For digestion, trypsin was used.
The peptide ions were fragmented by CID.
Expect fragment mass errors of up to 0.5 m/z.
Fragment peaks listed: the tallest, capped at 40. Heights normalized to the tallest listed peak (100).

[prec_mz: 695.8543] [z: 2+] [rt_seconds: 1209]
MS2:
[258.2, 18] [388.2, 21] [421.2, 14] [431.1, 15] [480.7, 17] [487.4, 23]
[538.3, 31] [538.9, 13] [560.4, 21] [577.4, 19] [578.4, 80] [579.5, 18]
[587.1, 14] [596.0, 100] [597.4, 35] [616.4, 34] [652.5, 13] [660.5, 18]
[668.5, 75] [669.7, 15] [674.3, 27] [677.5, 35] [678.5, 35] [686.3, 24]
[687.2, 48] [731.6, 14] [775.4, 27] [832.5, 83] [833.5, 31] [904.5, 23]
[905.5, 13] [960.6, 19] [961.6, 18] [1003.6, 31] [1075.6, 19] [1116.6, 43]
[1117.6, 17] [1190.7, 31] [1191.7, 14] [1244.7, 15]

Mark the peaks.
487.4: y4, 616.4: y5, 731.6: y6, 832.5: y7, 960.6: y8, 1075.6: y9, 538.3: y9++, 1190.7: y10, 596.0: y10++, 652.5: y11++, 431.1: b4, 660.5: b6, 775.4: b7, 904.5: b8, 1003.6: b9, 1116.6: b10, 1244.7: b11, 258.2: y2-NH3, 388.2: y3 or b7++, 687.2: p-H2O++, 833.5: y7 isotope, 905.5: b8 isotope, 1117.6: b10 isotope, 1191.7: y10 isotope

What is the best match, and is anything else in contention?
SIDDKTDEVIQK (prob. 99%)

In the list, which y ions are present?
y4, y5, y6, y7, y8, y9, y10 and y11.

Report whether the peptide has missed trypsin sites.
1 altogether: after K5.